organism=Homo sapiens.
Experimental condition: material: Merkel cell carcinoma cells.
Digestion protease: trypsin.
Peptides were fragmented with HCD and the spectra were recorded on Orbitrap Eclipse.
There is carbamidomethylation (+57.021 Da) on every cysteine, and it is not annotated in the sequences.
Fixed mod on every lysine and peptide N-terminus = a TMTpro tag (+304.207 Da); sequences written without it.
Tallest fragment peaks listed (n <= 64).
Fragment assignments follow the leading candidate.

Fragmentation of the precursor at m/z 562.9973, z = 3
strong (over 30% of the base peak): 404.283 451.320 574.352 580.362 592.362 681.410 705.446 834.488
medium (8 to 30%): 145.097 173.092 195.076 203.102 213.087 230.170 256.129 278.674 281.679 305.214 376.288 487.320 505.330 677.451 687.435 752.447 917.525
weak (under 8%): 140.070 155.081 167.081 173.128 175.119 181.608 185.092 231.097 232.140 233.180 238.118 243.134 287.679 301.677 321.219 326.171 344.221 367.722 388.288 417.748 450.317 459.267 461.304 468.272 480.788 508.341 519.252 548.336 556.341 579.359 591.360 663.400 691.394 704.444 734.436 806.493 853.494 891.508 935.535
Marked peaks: 145.097 int TA-CO; 155.081 int TA-H2O; 173.092 int TA; 203.102 int ET-CO; 213.087 int ET-H2O; 231.097 int ET; 243.134 int LE; 281.679 y2-H2O^2; 305.214 cleaved tag; 367.722 y4-H2O^2; 376.288 a1; 404.283 b1; 451.320 y1; 487.320 b2-H2O; 505.330 b2; 574.352 b3-H2O; 580.362 y2; 592.362 b3; 663.400 y3-H2O; 677.451 a4; 681.410 y3; 687.435 b4-H2O; 705.446 b4; 734.436 y4-H2O; 752.447 y4; 806.493 a5; 834.488 b5; 853.494 y5; 917.525 b6-H2O; 935.535 b6
Likeliest peptide: VTSLETATEK - firm
PTMs: only the fixed ones
Mass error: +0.2 ppm
Matched intensity: 80%
Cleavages seen: 9 of 9